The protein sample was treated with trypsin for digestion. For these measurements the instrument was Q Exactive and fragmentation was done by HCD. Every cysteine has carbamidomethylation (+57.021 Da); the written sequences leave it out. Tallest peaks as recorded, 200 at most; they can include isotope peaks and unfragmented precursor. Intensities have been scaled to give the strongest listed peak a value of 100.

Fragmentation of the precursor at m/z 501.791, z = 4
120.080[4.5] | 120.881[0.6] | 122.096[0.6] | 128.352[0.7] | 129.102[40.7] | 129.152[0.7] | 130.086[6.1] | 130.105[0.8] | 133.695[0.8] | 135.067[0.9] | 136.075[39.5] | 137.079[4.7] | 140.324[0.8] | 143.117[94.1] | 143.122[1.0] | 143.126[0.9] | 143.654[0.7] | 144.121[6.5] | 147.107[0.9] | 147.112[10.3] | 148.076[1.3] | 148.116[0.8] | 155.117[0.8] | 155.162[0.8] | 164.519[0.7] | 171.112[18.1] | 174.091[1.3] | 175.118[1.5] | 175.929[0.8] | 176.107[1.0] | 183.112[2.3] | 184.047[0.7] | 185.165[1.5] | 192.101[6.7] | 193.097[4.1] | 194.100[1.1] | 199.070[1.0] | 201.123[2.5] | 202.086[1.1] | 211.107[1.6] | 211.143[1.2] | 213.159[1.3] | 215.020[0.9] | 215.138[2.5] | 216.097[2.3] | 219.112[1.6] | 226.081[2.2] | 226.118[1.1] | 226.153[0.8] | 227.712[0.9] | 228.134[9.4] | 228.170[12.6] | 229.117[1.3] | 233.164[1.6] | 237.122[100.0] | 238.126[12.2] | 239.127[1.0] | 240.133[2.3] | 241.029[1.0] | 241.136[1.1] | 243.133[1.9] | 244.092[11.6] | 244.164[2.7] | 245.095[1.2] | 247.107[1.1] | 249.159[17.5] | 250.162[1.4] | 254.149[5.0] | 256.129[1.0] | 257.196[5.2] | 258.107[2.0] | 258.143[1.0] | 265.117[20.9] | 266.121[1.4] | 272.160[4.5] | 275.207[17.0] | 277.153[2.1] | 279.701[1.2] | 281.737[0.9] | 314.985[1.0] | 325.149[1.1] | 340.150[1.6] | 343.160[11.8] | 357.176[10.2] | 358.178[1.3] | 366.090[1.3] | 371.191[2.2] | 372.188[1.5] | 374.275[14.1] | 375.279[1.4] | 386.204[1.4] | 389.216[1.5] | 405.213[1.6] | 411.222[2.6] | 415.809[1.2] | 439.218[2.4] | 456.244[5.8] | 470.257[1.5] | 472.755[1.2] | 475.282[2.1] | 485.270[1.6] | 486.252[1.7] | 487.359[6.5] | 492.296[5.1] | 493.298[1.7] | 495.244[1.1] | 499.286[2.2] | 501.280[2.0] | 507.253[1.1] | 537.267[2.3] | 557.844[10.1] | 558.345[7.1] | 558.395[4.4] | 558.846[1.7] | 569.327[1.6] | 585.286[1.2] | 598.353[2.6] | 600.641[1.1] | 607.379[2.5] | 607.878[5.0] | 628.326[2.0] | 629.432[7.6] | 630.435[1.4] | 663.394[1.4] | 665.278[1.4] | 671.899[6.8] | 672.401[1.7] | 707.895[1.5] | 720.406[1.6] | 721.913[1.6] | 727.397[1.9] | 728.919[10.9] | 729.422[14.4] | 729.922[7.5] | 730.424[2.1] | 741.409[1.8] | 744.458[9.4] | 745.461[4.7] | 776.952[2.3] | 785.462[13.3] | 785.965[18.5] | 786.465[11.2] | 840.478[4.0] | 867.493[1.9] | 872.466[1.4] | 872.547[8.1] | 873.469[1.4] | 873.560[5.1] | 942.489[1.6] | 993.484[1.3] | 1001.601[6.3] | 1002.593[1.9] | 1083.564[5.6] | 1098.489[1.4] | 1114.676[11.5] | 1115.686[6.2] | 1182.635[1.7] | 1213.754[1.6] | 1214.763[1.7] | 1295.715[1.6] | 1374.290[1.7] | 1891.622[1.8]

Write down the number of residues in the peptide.
Peptide length = 18 residues.

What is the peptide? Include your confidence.
GITYLNEVLEKDAAIVKK
Estimated confidence: 99%

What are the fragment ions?
147.112 y(1) +K, 275.207 y(2) +K, 374.275 y(3) +V, 487.359 y(4) +I, 558.395 y(5) +A, 279.701 y(5)++, 629.432 y(6) +A, 744.458 y(7) +D, 872.547 y(8) +K, 1001.601 y(9) +E, 1114.676 y(10) +L, 557.844 y(10)++, 1213.754 y(11) +V, 607.379 y(11)++, 671.899 y(12)++ +E, 728.919 y(13)++ +N, 785.462 y(14)++ +L, 171.112 b(2) +GI, 272.160 b(3) +T, 129.102 y(1)-H2O, 130.086 y(1)-NH3, 257.196 y(2)-H2O, 492.296 y(9)-H2O++, 720.406 y(13)-NH3++, 776.952 y(14)-NH3++, 254.149 b(3)-H2O, 143.117 a(2), 244.164 a(3), 185.165 internal-VL-CO, 201.123 internal-EV-CO, 211.107 internal-EV-H2O, 213.159 internal-VL, 215.138 internal-IT, 216.097 internal-NE-CO, 226.081 internal-NE-H2O, 228.134 internal-LN, 228.170 internal-VK, 229.117 internal-EV, 237.122 internal-TY-CO, 240.133 internal-EK-H2O, 243.133 internal-LE, 244.092 internal-NE, 247.107 internal-TY-H2O, 249.159 internal-YL-CO, 258.107 internal-DAA, 258.143 internal-EK, 265.117 internal-TY, 277.153 internal-YL, 325.149 internal-NEV-H2O, 343.160 internal-NEV, 357.176 internal-LNE, 371.191 internal-DAAI, 386.204 internal-KDAA, 456.244 internal-LNEV, 486.252 internal-LEKD, 136.075 Y immonium, 130.105 y(1)-H2O M+1, 137.079 Y immonium M+1, 148.116 y(1) M+1, 238.126 internal-TY-CO M+1, 239.127 internal-TY-CO M+2, 245.095 internal-NE M+1, 250.162 internal-YL-CO M+1, 266.121 internal-TY M+1, 358.178 internal-LNE M+1, 375.279 y(3) M+1, 558.345 y(10)++ M+1, 558.846 y(10)++ M+2, 630.435 y(6) M+1, 672.401 y(12)++ M+1, 729.422 y(13)++ M+1, 729.922 y(13)++ M+2, 730.424 y(13)++ M+3, 745.461 y(7) M+1, 785.965 y(14)++ M+1, 786.465 y(14)++ M+2, 1115.686 y(10) M+1, 1214.763 y(11) M+1

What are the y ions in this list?
y1, y2, y3, y4, y5, y6, y7, y8, y9, y10, y11, y12, y13 and y14.